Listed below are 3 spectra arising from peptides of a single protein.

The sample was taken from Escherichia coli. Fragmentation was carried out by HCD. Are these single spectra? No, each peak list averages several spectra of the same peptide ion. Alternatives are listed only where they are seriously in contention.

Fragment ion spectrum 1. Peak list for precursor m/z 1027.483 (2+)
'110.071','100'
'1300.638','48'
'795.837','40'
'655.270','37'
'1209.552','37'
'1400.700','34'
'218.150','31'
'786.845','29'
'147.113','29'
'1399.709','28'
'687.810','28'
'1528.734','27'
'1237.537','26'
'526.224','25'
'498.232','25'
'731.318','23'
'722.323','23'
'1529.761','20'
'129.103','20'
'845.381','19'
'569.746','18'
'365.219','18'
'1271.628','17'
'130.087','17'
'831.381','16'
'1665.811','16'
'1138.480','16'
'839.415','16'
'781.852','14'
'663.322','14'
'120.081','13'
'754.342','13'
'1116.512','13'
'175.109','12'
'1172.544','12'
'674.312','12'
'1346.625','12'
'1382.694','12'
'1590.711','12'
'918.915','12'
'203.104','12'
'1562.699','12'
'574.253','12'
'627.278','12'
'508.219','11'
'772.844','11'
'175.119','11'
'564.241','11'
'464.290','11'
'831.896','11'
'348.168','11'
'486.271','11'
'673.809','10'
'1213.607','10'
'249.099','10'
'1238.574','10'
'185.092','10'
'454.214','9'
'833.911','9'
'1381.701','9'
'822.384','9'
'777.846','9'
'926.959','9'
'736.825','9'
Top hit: TTGEHEVSFQVHSEVFAK, carrying a sodium ion in place of a proton (+21.982 Da) at an undetermined site [confident]
Annotated peaks:
'110.071','100' imm(H)
'1300.638','48' y11
'795.837','40' b14 2+
'655.270','37' b6
'1209.552','37' ?
'1400.700','34' y12 isotope
'218.150','31' y2
'786.845','29' b14-H2O 2+
'147.113','29' y1
'1399.709','28' y12
'687.810','28' ?
'1528.734','27' y13
'1237.537','26' ?
'526.224','25' b5
'498.232','25' a5
'731.318','23' ?
'722.323','23' ?
'1529.761','20' y13 isotope
'129.103','20' y1-H2O
'845.381','19' b15 2+
'569.746','18' ?
'365.219','18' y3
'1271.628','17' ?
'130.087','17' y1-NH3
'831.381','16' ?
'1665.811','16' y14
'1138.480','16' ?
'839.415','16' y7
'781.852','14' ?
'663.322','14' ?
'120.081','13' imm(F)
'754.342','13' b7
'1116.512','13' b10
'175.109','12' a2
'1172.544','12' ?
'674.312','12' ?
'1346.625','12' ?
'1382.694','12' y12-NH3
'1590.711','12' b14
'918.915','12' b16 2+
'203.104','12' b2
'1562.699','12' a14
'574.253','12' ?
'627.278','12' a6
'508.219','11' b5-H2O
'772.844','11' ?
'175.119','11' ?
'564.241','11' ?
'464.290','11' y4
'831.896','11' ?
'348.168','11' ?
'486.271','11' ?
'673.809','10' ?
'1213.607','10' y10
'249.099','10' ?
'1238.574','10' ?
'185.092','10' b2-H2O
'454.214','9' ?
'833.911','9' ?
'1381.701','9' y12-H2O
'822.384','9' y7-NH3
'777.846','9' ?
'926.959','9' ?
'736.825','9' ?

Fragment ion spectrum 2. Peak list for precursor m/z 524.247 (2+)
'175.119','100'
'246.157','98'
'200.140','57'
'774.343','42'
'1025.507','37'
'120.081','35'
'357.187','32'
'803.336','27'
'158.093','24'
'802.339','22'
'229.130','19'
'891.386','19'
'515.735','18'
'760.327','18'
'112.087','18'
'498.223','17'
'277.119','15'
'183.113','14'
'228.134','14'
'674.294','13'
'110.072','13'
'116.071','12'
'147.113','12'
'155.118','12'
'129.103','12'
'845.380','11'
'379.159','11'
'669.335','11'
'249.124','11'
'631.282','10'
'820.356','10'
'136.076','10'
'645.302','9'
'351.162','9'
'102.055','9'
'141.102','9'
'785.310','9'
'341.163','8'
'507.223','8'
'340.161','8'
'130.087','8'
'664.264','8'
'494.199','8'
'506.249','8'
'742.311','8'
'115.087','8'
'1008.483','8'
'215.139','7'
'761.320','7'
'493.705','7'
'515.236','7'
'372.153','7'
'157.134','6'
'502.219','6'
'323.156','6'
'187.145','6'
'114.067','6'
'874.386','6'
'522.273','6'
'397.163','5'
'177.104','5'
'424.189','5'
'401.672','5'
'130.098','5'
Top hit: NIEFFEAR, carrying a sodium ion in place of a proton (+21.982 Da) at an undetermined site [confident]
Annotated peaks:
'175.119','100' y1
'246.157','98' y2
'200.140','57' a2
'774.343','42' a6
'1025.507','37' ?
'120.081','35' imm(F)
'357.187','32' y3-H2O
'803.336','27' y6-NH3
'158.093','24' y1-NH3
'802.339','22' b6
'229.130','19' y2-NH3
'891.386','19' ?
'515.735','18' p-NH3 2+
'760.327','18' ?
'112.087','18' imm(R-NH3)
'498.223','17' ?
'277.119','15' internal FE
'183.113','14' ?
'228.134','14' b2
'674.294','13' ?
'110.072','13' ?
'116.071','12' ?
'147.113','12' ?
'155.118','12' ?
'129.103','12' ?
'845.380','11' ?
'379.159','11' b3
'669.335','11' y5
'249.124','11' internal FE-CO
'631.282','10' ?
'820.356','10' y6
'136.076','10' ?
'645.302','9' ?
'351.162','9' a3
'102.055','9' imm(E)
'141.102','9' ?
'785.310','9' b6-NH3
'341.163','8' ?
'507.223','8' ?
'340.161','8' ?
'130.087','8' ?
'664.264','8' ?
'494.199','8' ?
'506.249','8' ?
'742.311','8' ?
'115.087','8' ?
'1008.483','8' ?
'215.139','7' ?
'761.320','7' ?
'493.705','7' ?
'515.236','7' ?
'372.153','7' ?
'157.134','6' ?
'502.219','6' ?
'323.156','6' ?
'187.145','6' ?
'114.067','6' ?
'874.386','6' ?
'522.273','6' y4
'397.163','5' ?
'177.104','5' ?
'424.189','5' internal FFE
'401.672','5' ?
'130.098','5' ?

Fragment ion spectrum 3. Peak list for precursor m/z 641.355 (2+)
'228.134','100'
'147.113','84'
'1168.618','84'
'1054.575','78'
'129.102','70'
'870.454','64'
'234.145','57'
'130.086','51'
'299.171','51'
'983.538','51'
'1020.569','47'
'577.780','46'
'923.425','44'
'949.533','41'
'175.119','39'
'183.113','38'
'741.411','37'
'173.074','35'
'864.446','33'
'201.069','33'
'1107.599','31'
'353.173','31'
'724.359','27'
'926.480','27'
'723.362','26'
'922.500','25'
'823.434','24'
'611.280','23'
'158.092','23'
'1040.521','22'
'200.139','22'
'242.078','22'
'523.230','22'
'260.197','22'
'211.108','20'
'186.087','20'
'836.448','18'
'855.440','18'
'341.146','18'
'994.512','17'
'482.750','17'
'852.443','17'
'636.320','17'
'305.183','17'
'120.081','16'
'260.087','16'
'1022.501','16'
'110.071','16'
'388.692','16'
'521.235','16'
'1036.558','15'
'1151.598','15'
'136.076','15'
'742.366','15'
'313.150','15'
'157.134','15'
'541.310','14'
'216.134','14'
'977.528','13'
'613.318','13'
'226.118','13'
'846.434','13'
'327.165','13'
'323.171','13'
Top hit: INALETVTIASK with a sodium ion in place of a proton (+21.982 Da); the site is not settled [confident]
Annotated peaks:
'228.134','100' b2
'147.113','84' ?
'1168.618','84' y11
'1054.575','78' y10
'129.102','70' ?
'870.454','64' y8
'234.145','57' ?
'130.086','51' ?
'299.171','51' b3
'983.538','51' y9
'1020.569','47' ?
'577.780','46' ?
'923.425','44' ?
'949.533','41' ?
'175.119','39' ?
'183.113','38' ?
'741.411','37' b7
'173.074','35' ?
'864.446','33' ?
'201.069','33' ?
'1107.599','31' ?
'353.173','31' ?
'724.359','27' ?
'926.480','27' ?
'723.362','26' ?
'922.500','25' ?
'823.434','24' ?
'611.280','23' ?
'158.092','23' ?
'1040.521','22' ?
'200.139','22' a2
'242.078','22' ?
'523.230','22' ?
'260.197','22' ?
'211.108','20' b2-NH3
'186.087','20' ?
'836.448','18' ?
'855.440','18' ?
'341.146','18' ?
'994.512','17' ?
'482.750','17' ?
'852.443','17' y8-H2O
'636.320','17' ?
'305.183','17' ?
'120.081','16' ?
'260.087','16' ?
'1022.501','16' ?
'110.071','16' ?
'388.692','16' ?
'521.235','16' ?
'1036.558','15' y10-H2O
'1151.598','15' y11-NH3
'136.076','15' ?
'742.366','15' ?
'313.150','15' ?
'157.134','15' ?
'541.310','14' ?
'216.134','14' ?
'977.528','13' ?
'613.318','13' ?
'226.118','13' ?
'846.434','13' ?
'327.165','13' y3
'323.171','13' ?

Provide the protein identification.
Large ribosomal subunit protein bL9 (rplI, P0A7R1).

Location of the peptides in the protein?
NIEFFEAR (43-50), INALETVTIASK (72-83), TTGEHEVSFQVHSEVFAK (124-141).

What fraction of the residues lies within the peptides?
Covered: 38 of 149 residues = 26%.